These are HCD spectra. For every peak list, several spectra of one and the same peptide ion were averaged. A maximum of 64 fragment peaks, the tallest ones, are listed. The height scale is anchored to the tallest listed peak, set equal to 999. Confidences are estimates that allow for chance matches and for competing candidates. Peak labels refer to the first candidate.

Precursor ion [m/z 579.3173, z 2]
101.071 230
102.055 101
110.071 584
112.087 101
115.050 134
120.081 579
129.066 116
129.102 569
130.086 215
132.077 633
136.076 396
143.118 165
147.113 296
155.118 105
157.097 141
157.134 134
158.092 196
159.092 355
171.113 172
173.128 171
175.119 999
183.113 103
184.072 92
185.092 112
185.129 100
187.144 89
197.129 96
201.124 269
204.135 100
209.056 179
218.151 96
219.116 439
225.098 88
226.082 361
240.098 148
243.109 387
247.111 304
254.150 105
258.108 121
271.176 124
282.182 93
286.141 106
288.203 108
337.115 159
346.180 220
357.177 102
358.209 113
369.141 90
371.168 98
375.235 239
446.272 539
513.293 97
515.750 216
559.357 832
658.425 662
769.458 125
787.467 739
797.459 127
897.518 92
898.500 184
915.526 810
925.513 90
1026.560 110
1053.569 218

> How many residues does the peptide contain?
Residues: 10.

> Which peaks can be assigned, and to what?
- y1+, 175.119
- y5+, 559.357
- y8+, 915.526
- y7+, 787.467
- y6+, 658.425
- y4+, 446.272
- b2+, 243.109
- b2-NH3+, 226.082
- internal SL, 201.124
- y3+, 375.235
- Q immonium, 101.071
- y1-NH3+, 158.092
- y8-NH3+, 898.500
- internal SL-CO, 173.128
- internal QE-H2O, 240.098
- internal LA-CO, 157.134
- y7-H2O+, 769.458
- y2-NH3+, 271.176
- internal QE, 258.108
- y3-NH3+, 358.209
- y9-NH3+, 1026.560
- y2+, 288.203
- internal SL-H2O, 183.113
- internal QEV, 357.177
- E immonium, 102.055
- R-NH3 immonium, 112.087
- internal LA, 185.129
- b3+, 371.168
- y9-H2O++, 513.293
- y8-H2O+, 897.518
- b2-H2O+, 225.098

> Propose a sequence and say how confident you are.
NQQEVLASLR
Posterior probability: 99%

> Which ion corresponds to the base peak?
m/z 175.119 is due to y1+, that is, the last residue (R), charge 1+.

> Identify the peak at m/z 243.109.
m/z 243.109 is labelled b2+, which refers to the first 2 residues (NQ), charge 1+.

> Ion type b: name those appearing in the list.
b2 and b3.

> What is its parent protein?
3-oxoacyl-[acyl-carrier-protein] synthase 1 (fabB, P0A953), residues 18 to 27.